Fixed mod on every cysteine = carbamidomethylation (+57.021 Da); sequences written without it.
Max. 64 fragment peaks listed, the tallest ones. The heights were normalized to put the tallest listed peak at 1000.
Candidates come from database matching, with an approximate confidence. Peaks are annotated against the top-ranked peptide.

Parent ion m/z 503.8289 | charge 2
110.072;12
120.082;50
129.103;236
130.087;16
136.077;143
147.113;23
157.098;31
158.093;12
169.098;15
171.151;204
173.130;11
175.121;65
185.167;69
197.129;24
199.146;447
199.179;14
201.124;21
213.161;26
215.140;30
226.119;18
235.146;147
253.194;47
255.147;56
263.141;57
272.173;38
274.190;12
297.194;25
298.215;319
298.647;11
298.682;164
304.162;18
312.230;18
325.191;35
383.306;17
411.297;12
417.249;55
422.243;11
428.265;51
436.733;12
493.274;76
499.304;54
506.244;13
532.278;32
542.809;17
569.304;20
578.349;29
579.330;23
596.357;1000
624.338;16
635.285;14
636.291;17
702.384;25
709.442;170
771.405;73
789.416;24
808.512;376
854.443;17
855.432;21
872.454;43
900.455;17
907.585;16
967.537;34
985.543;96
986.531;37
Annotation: 129.103 internal GV-CO, 157.098 internal GV, 158.093 y1-NH3, 169.098 internal PA, 171.151 a2, 175.121 y1, 185.167 internal VI-CO, 197.129 internal VP, 199.146 b2, 213.161 internal VI, 226.119 internal PAG, 255.147 y2-NH3, 272.173 y2, 298.215 b3, 298.682 y6 2+, 312.230 internal VVI, 325.191 internal PAGV, 383.306 a4, 411.297 b4, 422.243 internal PAGVP, 428.265 y4, 499.304 y5, 579.330 y6-NH3, 596.357 y6, 709.442 y7, 808.512 y8, 907.585 y9
Top candidate: VVVIPAGVPR
Match confidence: confident
Modifications: none
Formula: C47H83N13O11
Monoisotopic mass: 1005.6335 Da
Precursor error: +9.7 ppm
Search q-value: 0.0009
Species: Homo sapiens
Measured neutral mass: 1005.643 Da
Specificity: one end was not made by the enzyme

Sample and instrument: Origin (species): Homo sapiens. Recorded for this sample: strain: RKO; material: cell lysate; health: colorectal cancer; treatment: glyceraldehyde 3-phosphate. Proteolysis was carried out with trypsin. The measurements used Orbitrap Fusion Lumos as the mass spectrometer and HCD for fragmentation.